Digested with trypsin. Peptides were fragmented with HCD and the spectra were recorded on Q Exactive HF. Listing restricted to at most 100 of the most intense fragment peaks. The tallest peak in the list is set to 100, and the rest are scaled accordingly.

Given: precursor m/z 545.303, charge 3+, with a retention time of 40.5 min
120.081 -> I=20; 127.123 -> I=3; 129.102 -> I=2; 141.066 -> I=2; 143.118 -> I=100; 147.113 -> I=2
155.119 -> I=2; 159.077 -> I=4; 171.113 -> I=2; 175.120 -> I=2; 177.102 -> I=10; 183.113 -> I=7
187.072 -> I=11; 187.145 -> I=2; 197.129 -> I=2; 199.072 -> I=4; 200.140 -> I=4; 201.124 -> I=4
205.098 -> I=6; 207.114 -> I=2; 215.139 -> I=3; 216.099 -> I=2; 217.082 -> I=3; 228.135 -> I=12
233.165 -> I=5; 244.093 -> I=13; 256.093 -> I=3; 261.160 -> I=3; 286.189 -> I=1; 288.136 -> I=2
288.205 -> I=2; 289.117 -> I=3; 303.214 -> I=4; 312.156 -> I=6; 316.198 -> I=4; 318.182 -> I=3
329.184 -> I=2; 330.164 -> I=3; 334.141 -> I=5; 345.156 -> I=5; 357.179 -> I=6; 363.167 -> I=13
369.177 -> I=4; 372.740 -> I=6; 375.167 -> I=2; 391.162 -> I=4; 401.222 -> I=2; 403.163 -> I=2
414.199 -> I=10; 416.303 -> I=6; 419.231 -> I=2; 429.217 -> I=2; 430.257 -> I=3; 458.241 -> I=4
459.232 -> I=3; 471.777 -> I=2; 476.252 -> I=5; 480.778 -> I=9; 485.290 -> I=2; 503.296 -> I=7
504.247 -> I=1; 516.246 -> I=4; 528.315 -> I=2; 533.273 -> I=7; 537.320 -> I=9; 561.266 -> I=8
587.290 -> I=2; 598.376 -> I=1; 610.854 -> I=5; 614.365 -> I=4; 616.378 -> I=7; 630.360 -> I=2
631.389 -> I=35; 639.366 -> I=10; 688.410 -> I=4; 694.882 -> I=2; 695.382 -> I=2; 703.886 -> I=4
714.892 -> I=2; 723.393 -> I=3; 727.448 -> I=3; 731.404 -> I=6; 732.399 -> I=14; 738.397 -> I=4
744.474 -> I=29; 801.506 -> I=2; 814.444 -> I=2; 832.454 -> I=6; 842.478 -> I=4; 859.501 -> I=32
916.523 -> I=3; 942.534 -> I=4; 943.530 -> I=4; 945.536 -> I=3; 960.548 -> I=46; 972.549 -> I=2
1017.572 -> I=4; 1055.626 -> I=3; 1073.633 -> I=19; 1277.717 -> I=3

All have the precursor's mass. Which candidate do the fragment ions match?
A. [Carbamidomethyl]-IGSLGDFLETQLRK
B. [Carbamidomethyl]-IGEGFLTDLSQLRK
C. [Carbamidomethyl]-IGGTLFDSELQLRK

Select B ([Carbamidomethyl]-IGEGFLTDLSQLRK). Matching b and y ions: 7 for A, 23 for B and 7 for C.

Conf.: 0.90
Identified fragments:
143.118: a1+
960.548: y8+
631.389: y5+
859.501: y7+
744.474: y6+
120.081: imm(F)
1073.633: y9+
732.399: y13++
244.093: internal-GEG
228.135: b2+
187.072: internal-GE
639.366: y11++
414.199: b4+
177.102: internal-GF-CO
537.320: y9++
480.778: y8++
561.266: b5+
533.273: a5+
183.113: internal-LS-H2O
372.740: y6++
312.156: internal-LTD-H2O
357.179: b3+
205.098: internal-GF
416.303: y3+
334.141: internal-EGF
610.854: y10++
233.165: internal-FL-CO
303.214: y2+
391.162: internal-GEGF
200.140: a2+
159.077: internal-GE-CO
703.886: y12++
943.530: y8-NH3+
614.365: y5-NH3+
201.124: internal-LS
942.534: y8-H2O+
199.072: internal-TD-H2O
316.198: y5++
842.478: y7-NH3+
1277.717: y11+
318.182: internal-GFL
430.257: y7++
215.139: internal-LT
330.164: internal-LTD
1055.626: y9-H2O+
217.082: internal-TD
727.448: y6-NH3+
261.160: internal-FL
723.393: y13-H2O++
419.231: internal-GFLT
695.382: y12-H2O++ 13C
528.315: y9-H2O++
216.099: internal-SQ
147.113: y1+
630.360: y11-H2O++
694.882: y12-H2O++
129.102: y1-H2O+
329.184: a3+
197.129: internal-LT-H2O
187.145: internal-LT-CO
171.113: b1+
471.777: y8-H2O++
286.189: y2-NH3+